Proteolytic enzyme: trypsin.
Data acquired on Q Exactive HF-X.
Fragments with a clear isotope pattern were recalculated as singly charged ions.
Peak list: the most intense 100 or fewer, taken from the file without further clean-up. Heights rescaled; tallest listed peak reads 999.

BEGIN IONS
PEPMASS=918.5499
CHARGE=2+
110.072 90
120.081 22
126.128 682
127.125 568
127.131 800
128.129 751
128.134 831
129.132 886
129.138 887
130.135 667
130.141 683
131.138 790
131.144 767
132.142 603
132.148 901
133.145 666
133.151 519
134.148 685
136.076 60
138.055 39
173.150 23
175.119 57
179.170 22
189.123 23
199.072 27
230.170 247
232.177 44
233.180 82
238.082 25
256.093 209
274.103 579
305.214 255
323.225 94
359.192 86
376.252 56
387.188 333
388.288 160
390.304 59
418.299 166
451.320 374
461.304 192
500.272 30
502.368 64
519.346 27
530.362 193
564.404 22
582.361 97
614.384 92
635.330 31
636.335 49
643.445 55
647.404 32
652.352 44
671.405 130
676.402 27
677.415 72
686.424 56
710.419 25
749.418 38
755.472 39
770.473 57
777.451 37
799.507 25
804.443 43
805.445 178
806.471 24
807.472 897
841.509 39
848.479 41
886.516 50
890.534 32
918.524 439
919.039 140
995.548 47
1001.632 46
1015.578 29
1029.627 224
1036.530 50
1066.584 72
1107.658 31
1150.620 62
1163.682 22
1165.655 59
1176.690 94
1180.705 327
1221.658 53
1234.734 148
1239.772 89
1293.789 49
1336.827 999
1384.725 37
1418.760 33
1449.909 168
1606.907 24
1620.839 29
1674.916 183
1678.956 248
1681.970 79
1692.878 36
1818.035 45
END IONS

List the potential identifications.
  (ac)-SSGLLPK(tmtpro)PQMK(tmtpro) (prob. 99%)

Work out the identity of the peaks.
1336.827 = y6, 132.148 = reporter ion, 807.472 = y4, 129.138 = reporter ion, 129.132 = reporter ion, 128.134 = reporter ion, 127.131 = reporter ion, 131.138 = reporter ion, 131.144 = reporter ion, 128.129 = reporter ion, 134.148 = reporter ion, 130.141 = reporter ion, 126.128 = reporter ion, 130.135 = reporter ion, 133.145 = reporter ion, 132.142 = reporter ion, 274.103 = b3, 127.125 = reporter ion, 133.151 = reporter ion, 451.320 = y1, 387.188 = b4, 305.214 = cleaved tag, 1029.627 = b7, 256.093 = b3-H2O, 530.362 = internal PK(tmtpro), 1449.909 = y7, 582.361 = y2, 1239.772 = y5, 359.192 = a4, 502.368 = internal PK(tmtpro)-CO, 643.445 = internal LPK(tmtpro), 886.516 = internal PK(tmtpro)PQM, 1001.632 = a7, 755.472 = internal PK(tmtpro)PQ, 500.272 = b5, 199.072 = b2-H2O, 710.419 = y3

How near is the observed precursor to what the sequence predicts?
m/z (calc) = 918.5491; error = +0.9 ppm.

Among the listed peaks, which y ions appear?
y1, y2, y3, y4, y5, y6 and y7.

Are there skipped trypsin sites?
Missed cleavages: none.